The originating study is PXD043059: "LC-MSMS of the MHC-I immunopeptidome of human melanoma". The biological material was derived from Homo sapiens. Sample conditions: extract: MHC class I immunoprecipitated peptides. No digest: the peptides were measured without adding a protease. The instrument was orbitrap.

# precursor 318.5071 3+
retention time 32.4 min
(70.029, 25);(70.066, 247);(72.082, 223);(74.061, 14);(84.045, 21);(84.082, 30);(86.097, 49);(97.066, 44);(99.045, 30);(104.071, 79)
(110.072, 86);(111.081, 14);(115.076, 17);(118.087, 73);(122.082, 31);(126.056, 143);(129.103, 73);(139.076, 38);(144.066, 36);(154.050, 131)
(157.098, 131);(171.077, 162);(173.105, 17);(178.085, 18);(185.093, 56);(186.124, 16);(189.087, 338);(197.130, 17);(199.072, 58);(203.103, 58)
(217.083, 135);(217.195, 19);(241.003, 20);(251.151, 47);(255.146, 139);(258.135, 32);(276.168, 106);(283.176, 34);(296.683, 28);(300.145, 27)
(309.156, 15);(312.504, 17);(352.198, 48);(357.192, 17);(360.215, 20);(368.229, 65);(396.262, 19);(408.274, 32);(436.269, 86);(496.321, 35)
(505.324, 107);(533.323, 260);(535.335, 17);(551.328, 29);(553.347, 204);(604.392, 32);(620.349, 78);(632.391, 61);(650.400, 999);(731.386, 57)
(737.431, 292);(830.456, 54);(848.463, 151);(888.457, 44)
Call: SESPGKLHV [confident]
Calculated mass: 952.4978 Da
Precursor error: +1.8 ppm
Share of listed intensity explained: 68%
Cleavages seen: 7 of 8
Protein: Endoribonuclease Dicer (DICER1, Q9UPY3)
Position in protein: 1158-1166
Organism: Homo sapiens
Observed mass: 952.499 Da
Order taken from the database: S1-E2
Matched peaks: y6 650.400; a2 189.087; y7 737.431; internal-PGKLH 533.323; imm. P 70.066; imm. V 72.082; y5 553.347; y8-H2O 848.463; y2 255.146; b2 217.083; internal-SP-CO 157.098; internal-GKLH 436.269; imm. H 110.072; y1 118.087; y3 368.229; b2-H2O 199.072; internal-SP 185.093; imm. L/I 86.097; internal-LH 251.151; y4 496.321; internal-PGK 283.176; imm. K-NH3 84.082; imm. E-H2O 84.045; y7-H2O^2 360.215; internal-PGKL 396.262; p-H2O^3 312.504; internal-GK 186.124